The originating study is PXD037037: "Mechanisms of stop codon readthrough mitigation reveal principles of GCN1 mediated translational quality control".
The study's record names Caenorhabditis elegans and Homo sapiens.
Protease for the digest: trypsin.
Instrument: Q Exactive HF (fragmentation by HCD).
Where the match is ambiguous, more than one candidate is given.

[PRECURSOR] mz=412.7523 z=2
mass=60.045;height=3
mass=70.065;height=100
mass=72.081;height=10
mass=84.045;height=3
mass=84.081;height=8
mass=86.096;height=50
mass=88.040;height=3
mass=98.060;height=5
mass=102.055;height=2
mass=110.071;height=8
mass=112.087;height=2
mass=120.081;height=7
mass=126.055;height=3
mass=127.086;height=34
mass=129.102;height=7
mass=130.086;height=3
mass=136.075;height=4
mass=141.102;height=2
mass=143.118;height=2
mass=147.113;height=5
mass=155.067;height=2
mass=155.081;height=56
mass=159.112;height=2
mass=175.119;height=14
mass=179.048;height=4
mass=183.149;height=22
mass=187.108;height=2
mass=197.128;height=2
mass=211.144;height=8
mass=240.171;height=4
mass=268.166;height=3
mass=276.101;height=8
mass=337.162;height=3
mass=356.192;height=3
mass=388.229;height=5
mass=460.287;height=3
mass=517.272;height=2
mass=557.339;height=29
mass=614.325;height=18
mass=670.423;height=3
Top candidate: GPLPVK[Carboxymethyl]R (very weak, 25%); else something unlisted (moderate, 75%)
Precursor neutral mass: 823.490 Da
Identified fragments:
mass=60.045;height=3 = unknown
mass=70.065;height=100 = imm(P)
mass=72.081;height=10 = imm(V)
mass=84.045;height=3 = unknown
mass=84.081;height=8 = unknown
mass=86.096;height=50 = imm(L/I)
mass=88.040;height=3 = unknown
mass=98.060;height=5 = unknown
mass=102.055;height=2 = unknown
mass=110.071;height=8 = unknown
mass=112.087;height=2 = imm(R-NH3)
mass=120.081;height=7 = unknown
mass=126.055;height=3 = unknown
mass=127.086;height=34 = a_2
mass=129.102;height=7 = unknown
mass=130.086;height=3 = unknown
mass=136.075;height=4 = unknown
mass=141.102;height=2 = unknown
mass=143.118;height=2 = unknown
mass=147.113;height=5 = unknown
mass=155.067;height=2 = unknown
mass=155.081;height=56 = b_2
mass=159.112;height=2 = unknown
mass=175.119;height=14 = y_1
mass=179.048;height=4 = unknown
mass=183.149;height=22 = int PL-CO
mass=187.108;height=2 = unknown
mass=197.128;height=2 = int PV
mass=211.144;height=8 = int PL
mass=240.171;height=4 = a_3
mass=268.166;height=3 = b_3
mass=276.101;height=8 = unknown
mass=337.162;height=3 = unknown
mass=356.192;height=3 = unknown
mass=388.229;height=5 = unknown
mass=460.287;height=3 = y_3
mass=517.272;height=2 = unknown
mass=557.339;height=29 = y_4
mass=614.325;height=18 = unknown
mass=670.423;height=3 = y_5